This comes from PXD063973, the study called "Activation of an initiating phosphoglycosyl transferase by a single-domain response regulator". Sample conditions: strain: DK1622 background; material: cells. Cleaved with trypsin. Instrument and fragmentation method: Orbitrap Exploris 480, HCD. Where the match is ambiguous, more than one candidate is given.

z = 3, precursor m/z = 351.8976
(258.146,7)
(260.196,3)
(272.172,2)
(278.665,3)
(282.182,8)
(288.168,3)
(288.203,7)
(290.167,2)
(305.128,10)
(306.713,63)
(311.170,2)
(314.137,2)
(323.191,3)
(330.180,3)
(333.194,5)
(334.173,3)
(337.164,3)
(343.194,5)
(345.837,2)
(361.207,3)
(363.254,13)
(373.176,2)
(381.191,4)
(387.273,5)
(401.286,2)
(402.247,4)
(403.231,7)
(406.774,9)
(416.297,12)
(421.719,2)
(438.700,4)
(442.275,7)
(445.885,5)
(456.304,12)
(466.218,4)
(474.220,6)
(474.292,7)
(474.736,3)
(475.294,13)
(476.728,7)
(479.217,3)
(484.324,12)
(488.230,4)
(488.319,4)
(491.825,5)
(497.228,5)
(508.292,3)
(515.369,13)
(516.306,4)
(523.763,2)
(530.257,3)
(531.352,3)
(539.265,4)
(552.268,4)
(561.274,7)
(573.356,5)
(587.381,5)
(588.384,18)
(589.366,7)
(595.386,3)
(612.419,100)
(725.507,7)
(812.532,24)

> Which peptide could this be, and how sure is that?
AAVSLPVLRK
ID confidence: high, 99%

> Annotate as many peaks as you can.
612.42 = y5, 306.71 = y5²⁺, 812.53 = y7, 363.25 = y6²⁺, 515.37 = y4, 416.30 = y3, 456.30 = y8²⁺, 406.77 = y7²⁺, 258.15 = int. AVS, 725.51 = y6, 491.83 = y9²⁺, 595.39 = y5-NH3, 311.17 = b4-H2O